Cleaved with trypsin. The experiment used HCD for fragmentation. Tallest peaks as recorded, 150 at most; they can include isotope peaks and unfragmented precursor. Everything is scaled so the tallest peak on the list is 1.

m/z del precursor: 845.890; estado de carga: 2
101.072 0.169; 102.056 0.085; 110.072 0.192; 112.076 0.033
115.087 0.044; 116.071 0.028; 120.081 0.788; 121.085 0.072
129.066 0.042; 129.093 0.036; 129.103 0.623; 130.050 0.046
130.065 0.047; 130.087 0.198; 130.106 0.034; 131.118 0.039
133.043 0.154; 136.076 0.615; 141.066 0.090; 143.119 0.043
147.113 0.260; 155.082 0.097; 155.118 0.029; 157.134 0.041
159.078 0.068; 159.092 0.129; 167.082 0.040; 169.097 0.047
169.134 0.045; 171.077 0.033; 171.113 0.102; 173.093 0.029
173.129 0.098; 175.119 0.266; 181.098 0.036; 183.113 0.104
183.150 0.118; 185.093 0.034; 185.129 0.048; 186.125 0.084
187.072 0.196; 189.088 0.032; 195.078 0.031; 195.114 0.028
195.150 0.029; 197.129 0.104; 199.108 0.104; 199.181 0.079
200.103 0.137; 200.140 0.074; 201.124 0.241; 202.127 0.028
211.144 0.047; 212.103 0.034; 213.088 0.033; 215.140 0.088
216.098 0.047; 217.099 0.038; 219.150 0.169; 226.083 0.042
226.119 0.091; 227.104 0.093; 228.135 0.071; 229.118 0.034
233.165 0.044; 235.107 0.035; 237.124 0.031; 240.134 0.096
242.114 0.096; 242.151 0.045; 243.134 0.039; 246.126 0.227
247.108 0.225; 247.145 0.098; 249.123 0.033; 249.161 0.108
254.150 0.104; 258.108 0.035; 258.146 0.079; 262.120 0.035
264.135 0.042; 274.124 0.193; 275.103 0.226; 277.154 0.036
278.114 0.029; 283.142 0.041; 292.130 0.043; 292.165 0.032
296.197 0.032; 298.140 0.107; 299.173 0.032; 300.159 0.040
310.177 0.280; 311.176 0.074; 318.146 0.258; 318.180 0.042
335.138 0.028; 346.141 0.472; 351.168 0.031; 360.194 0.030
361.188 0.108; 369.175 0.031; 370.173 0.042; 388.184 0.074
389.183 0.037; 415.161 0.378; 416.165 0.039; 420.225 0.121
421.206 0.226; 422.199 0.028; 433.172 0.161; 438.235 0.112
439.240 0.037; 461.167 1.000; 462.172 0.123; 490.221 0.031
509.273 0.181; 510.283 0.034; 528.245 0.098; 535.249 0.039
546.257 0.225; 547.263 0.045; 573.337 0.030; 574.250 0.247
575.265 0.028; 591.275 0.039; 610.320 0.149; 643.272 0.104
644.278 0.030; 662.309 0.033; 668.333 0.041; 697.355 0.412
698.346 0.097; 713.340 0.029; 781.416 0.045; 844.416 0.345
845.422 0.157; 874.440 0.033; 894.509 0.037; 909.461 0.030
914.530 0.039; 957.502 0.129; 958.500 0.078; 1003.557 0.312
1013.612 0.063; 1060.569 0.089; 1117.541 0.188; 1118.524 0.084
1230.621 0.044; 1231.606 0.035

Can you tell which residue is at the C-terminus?
K (lysine).

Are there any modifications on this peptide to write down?
Affirmative: cyclisation to pyroglutamate on the N-terminus and carbamidomethylation on C6.

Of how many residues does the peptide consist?
Peptide length = 14 residues.

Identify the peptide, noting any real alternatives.
1) (-17.03)-QYADIC(+57.02)LFSTAQYK (confident, 99%)

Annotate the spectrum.
147.113 y1, 310.177 y2, 438.235 y3, 509.273 y4, 610.320 y5, 697.355 y6, 957.502 y8, 1117.541 y9, 1230.621 y10, 275.103 b2, 346.141 b3, 461.167 b4, 574.250 b5, 129.103 y1-H2O, 130.087 y1-NH3, 292.165 y2-H2O, 420.225 y3-H2O, 421.206 y3-NH3, 247.108 a2, 318.146 a3, 433.172 a4, 546.257 a5, 155.082 int(TA-H2O), 159.078 int(AD-CO), 171.077 int(ST-H2O), 173.093 int(TA), 187.072 int(AD), 189.088 int(ST), 200.103 int(AQ), 201.124 int(DI-CO), 229.118 int(DI), 235.107 int(YA), 246.126 int(IC(+57.02)-CO), 264.135 int(QY-CO), 274.124 int(IC(+57.02)), 292.130 int(QY), 300.159 int(ADI), 388.184 int(STAQ), 101.072 Imm-Q, 120.081 Imm-F, 133.043 Imm-C(cam), 136.076 Imm-Y, 121.085 Imm-F isotope, 202.127 int(DI-CO) isotope, 439.240 y3 isotope, 462.172 b4 isotope, 547.263 a5 isotope, 958.500 y8 isotope

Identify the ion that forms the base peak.
The annotation at m/z 461.167 is b4, which stands for the first 4 residues (QYAD), charge 1+.

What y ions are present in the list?
y1, y2, y3, y4, y5, y6, y8, y9 and y10.

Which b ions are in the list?
b2, b3, b4 and b5.